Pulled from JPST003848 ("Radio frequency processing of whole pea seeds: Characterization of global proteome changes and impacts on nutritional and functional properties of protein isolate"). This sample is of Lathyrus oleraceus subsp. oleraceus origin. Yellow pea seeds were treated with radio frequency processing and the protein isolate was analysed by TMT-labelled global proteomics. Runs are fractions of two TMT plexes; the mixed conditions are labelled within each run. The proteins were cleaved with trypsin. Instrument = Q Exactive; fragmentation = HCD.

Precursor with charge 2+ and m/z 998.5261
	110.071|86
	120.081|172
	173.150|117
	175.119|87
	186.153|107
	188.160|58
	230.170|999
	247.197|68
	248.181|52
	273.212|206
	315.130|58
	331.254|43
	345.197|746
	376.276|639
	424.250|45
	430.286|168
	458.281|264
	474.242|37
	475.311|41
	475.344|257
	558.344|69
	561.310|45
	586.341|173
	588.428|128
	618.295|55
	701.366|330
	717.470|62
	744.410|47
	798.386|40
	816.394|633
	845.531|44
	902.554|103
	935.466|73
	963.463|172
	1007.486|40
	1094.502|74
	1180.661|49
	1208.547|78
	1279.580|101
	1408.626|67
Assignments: y1+ +K[TMT6plex] at 376.276, y2+ +V at 475.344, y3+ +I at 588.428, y4+ +E at 717.470, y6+ +GA at 845.531, y7+ +G at 902.554, y9+ +FM at 1180.661, b1+ +[TMT6plex]-D at 345.197, b2+ +L at 458.281, b3+ +Q at 586.341, b4+ +D at 701.366, b5+ +D at 816.394, b6+ +F at 963.463, b7+ +M at 1094.502, b9+ +GG at 1208.547, b10+ +A at 1279.580, b11+ +E at 1408.626, b5-H2O+ at 798.386, a2+ at 430.286, a3+ at 558.344, a6+ at 935.466, internal GGAE at 315.130, imm(F) at 120.081, intact tag at 230.170
Plausible peptides:
1. [TMT6plex]-DLQDDFMGGAEIVK[TMT6plex] (99%)
Modifications: a TMT 6/10/11-plex tag on the N-terminus and a TMT 6/10/11-plex tag on K14 | Chemical formula: C82[13C]8H144N18[15N]2O28S | Calculated mass: 1995.0389 Da | Precursor mass error: -0.6 ppm | Intensity explained: 83% | Bond coverage: 13 of 13 | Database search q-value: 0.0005 | Precursor neutral mass: 1995.038 Da | Order not fixed by the main ion series: none